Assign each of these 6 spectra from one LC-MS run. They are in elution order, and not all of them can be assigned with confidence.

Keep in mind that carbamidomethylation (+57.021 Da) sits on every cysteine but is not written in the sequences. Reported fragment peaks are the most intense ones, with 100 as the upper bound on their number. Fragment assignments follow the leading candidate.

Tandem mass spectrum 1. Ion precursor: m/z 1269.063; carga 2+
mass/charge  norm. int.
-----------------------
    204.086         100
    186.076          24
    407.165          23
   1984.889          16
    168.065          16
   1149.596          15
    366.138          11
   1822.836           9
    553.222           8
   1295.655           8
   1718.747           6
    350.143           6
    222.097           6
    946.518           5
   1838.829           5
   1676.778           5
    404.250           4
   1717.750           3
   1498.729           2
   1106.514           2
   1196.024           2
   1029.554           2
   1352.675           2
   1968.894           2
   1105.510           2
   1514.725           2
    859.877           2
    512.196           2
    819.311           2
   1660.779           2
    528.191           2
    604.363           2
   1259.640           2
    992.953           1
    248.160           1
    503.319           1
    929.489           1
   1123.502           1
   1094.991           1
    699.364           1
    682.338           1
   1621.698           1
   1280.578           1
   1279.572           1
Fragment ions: y2 (248.160), y4 (404.250), y5 (503.319), y6 (604.363), b7 (699.364), b7-NH3 (682.338), ox HexNAc-2H2O (168.065), ox HexNAc-H2O (186.076), ox HexNAc (204.086), ox HexHexNAc (366.138), ox HexHexNAcFuc (512.196), ox Hex2HexNAc (528.191), Y0 (946.518), Y1 (1149.596), Y1+Fuc (1295.655), Y2 (1352.675), Y2+Fuc (1498.729), Y3 (1514.725), Y4 (1676.778), Y5 (1838.829)
Hits:
1. LNDTVGVTK plus an N-glycan near 1591 Da; its composition is open	probable

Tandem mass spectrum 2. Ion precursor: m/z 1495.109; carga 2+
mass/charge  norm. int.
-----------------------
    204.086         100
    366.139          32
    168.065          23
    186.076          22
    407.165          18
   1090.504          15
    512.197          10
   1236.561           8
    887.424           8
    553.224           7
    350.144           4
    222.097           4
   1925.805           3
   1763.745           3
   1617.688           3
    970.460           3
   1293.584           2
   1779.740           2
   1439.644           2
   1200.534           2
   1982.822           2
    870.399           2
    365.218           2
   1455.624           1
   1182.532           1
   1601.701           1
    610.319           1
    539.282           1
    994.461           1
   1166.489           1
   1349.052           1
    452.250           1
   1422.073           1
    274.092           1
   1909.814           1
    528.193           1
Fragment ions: y3 (365.218), y4 (452.250), y5 (539.282), y6 (610.319), ox HexNAc-2H2O (168.065), ox HexNAc-H2O (186.076), ox HexNAc (204.086), ox HexHexNAc (366.139), ox HexHexNAcFuc (512.197), ox Hex2HexNAc (528.193), Y0 (887.424), Y1 (1090.504), Y1+Fuc (1236.561), Y2 (1293.584), Y2+Fuc (1439.644), Y3 (1455.624), Y4 (1617.688), Y5 (1779.740)
Hits:
1. YNASSFAK with an N-glycan of about 2102 Da, composition not settled	probable

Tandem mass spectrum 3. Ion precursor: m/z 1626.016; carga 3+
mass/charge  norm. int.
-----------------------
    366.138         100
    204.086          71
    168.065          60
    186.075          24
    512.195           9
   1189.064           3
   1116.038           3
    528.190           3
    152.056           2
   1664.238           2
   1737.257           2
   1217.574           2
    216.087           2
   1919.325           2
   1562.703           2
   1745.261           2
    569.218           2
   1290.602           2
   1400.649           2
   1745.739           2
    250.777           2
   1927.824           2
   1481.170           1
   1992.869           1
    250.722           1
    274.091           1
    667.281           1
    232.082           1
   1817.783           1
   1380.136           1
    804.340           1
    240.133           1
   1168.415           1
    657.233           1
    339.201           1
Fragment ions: -
Hits: no peptide assigned

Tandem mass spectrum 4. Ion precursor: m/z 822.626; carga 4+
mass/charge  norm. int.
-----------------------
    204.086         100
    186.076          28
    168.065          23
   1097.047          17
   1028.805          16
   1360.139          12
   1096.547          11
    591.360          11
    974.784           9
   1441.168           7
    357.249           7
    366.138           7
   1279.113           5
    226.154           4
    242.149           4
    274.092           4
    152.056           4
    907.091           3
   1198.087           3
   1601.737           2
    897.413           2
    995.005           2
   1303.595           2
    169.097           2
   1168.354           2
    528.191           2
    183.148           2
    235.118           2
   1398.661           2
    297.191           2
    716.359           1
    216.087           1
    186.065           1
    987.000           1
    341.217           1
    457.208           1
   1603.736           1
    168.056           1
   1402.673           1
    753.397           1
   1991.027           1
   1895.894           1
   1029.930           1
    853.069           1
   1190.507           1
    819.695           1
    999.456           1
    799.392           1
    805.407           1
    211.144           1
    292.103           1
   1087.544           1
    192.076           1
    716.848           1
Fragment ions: y3 (357.249), y5 (591.360), b2 (169.097), b3 (297.191), b7 (753.397), b13 (1398.661), ox HexNAc-2H2O (168.065), ox HexNAc-H2O (186.076), ox HexNAc (204.086), ox HexHexNAc (366.138), ox Hex2HexNAc (528.191), Y3^3 (853.069), Y4^3 (907.091), Y0^2 (995.005), Y1^2 (1096.547), Y2^2 (1198.087), Y3^2 (1279.113), Y4^2 (1360.139), Y5^2 (1441.168), internal PI-CO (183.148), internal PI (211.144), internal PK (226.154), internal PH (235.118), internal PVEM (457.208), Y1^2 isotope (1097.047)
Hits:
1. APKPVEMVENSTDPHPIK with an N-glycan of about 1298 Da, composition not settled	probable

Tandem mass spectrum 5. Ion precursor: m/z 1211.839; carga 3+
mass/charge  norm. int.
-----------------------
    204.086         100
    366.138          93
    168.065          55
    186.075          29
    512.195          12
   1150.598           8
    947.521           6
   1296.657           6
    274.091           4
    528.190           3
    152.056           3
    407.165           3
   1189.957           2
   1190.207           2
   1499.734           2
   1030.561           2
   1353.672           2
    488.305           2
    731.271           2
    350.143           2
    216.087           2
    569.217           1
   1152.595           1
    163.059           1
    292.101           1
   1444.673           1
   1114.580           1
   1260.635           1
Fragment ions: -
Hits: none found

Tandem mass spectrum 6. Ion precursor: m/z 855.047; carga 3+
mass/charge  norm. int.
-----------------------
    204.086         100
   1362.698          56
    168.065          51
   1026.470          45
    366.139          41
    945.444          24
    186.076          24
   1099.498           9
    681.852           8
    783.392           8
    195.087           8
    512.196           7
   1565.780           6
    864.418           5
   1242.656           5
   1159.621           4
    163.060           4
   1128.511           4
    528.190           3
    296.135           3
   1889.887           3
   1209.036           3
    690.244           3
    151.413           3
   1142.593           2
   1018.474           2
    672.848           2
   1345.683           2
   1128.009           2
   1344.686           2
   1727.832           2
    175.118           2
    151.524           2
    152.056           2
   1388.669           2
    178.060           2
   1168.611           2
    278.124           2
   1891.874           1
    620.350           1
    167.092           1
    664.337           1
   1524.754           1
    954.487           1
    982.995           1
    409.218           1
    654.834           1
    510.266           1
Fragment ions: y1 (175.118), b2 (195.087), b3 (296.135), b4 (409.218), b5 (510.266), b3-H2O (278.124), a2 (167.092), ox HexNAc-2H2O (168.065), ox HexNAc-H2O (186.076), ox HexNAc (204.086), ox HexHexNAc (366.139), ox HexHexNAcFuc (512.196), ox Hex2HexNAc (528.190), Y1^2 (681.852), Y2^2 (783.392), Y3^2 (864.418), Y4^2 (945.444), Y5^2 (1026.470), Y0 (1159.621), Y1 (1362.698), Y2 (1565.780), Y3 (1727.832), Y4 (1889.887)
Hits:
1. GHTLTLN[+1403.5073]FTR	probable
Chemical formula: C105H171N19O54
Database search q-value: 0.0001

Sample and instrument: Proteins digested either in solution (ISD) or by protein aggregation capture (PAC); optional plasma pretreatments coded SMSC and RPR; LC-MS/MS proteomics. The sample was digested using trypsin. Fragmentation used: HCD.